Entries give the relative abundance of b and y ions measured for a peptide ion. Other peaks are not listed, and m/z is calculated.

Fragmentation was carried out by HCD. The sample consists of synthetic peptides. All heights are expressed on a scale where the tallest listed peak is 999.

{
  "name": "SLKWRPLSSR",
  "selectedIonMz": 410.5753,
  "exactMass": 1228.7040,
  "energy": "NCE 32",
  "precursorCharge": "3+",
  "msms": [[175.119,90,"y1"],[201.123,40,"b2"],[280.164,20,"y5(2+)"],[336.203,10,"b5(2+)"],[349.183,30,"y3"],[358.214,50,"y6(2+)"],[451.254,629,"y7(2+)"],[462.267,10,"y4"],[515.298,999,"b4"],[559.320,170,"y5"],[571.843,70,"y9(2+)"]]
}

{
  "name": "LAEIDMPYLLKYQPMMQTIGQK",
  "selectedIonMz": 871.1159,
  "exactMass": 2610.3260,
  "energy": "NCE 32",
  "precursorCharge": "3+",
  "msms": [[147.113,100,"y1"],[185.128,699,"b2"],[314.171,659,"b3"],[332.193,220,"y3"],[427.255,70,"b4"],[445.277,120,"y4"],[517.262,60,"y9(2+)"],[542.282,140,"b5"],[546.325,150,"y5"],[674.383,100,"y6"],[726.871,70,"y12(2+)"],[783.413,110,"y13(2+)"],[805.424,120,"y7"],[839.955,90,"y14(2+)"],[921.486,50,"y15(2+)"],[936.464,100,"y8"],[970.013,609,"y16(2+)"],[1033.517,999,"y9"],[1035.533,400,"y17(2+)"],[1093.046,180,"y18(2+)"],[1149.588,110,"y19(2+)"],[1161.575,180,"y10"],[1214.110,100,"y20(2+)"],[1249.628,80,"y21(2+)"],[1324.639,360,"y11"],[1452.734,200,"y12"],[1565.818,100,"y13"]]
}

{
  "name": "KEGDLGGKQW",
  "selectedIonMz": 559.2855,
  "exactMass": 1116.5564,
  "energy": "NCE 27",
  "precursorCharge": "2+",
  "msms": [[205.097,430,"y1"],[258.145,110,"b2"],[333.156,270,"y2"],[393.211,40,"b8(2+)"],[430.193,919,"b4"],[457.241,819,"b9(2+)"],[461.251,50,"y3"],[518.272,70,"y4"],[543.277,180,"b5"],[575.294,310,"y5"],[600.299,40,"b6"],[657.320,180,"b7"],[688.378,719,"y6"],[785.415,999,"b8"],[803.405,100,"y7"],[860.426,360,"y8"],[913.474,250,"b9"],[989.469,380,"y9"]]
}

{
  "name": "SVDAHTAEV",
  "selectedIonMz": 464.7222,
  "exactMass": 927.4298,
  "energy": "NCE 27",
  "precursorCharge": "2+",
  "msms": [[118.086,490,"y1"],[187.108,420,"b2"],[247.129,40,"y2"],[302.135,50,"b3"],[406.183,20,"b8(2+)"],[510.231,120,"b5"],[556.273,110,"y5"],[611.278,80,"b6"],[627.310,110,"y6"],[682.315,160,"b7"],[742.337,999,"y7"],[811.358,450,"b8"],[841.405,20,"y8"]]
}

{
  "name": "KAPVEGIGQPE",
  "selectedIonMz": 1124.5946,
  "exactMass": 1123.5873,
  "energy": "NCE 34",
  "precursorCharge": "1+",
  "msms": [[148.060,40,"y1"],[200.139,40,"b2"],[245.113,509,"y2"],[297.192,30,"b3"],[373.172,10,"y3"],[396.261,100,"b4"],[430.193,20,"y4"],[525.303,320,"b5"],[543.277,10,"y5"],[582.325,140,"b6"],[600.299,50,"y6"],[695.409,470,"b7"],[729.341,70,"y7"],[752.430,260,"b8"],[880.489,999,"b9"],[925.463,180,"y9"],[996.500,30,"y10"]]
}

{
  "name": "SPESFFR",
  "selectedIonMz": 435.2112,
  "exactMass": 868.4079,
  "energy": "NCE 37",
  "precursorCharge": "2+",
  "msms": [[175.119,390,"y1"],[185.092,220,"b2"],[314.135,70,"b3"],[322.187,150,"y2"],[391.695,90,"y6(2+)"],[469.256,150,"y3"],[556.288,989,"y4"],[685.330,999,"y5"],[695.304,20,"b6"],[782.383,80,"y6"]]
}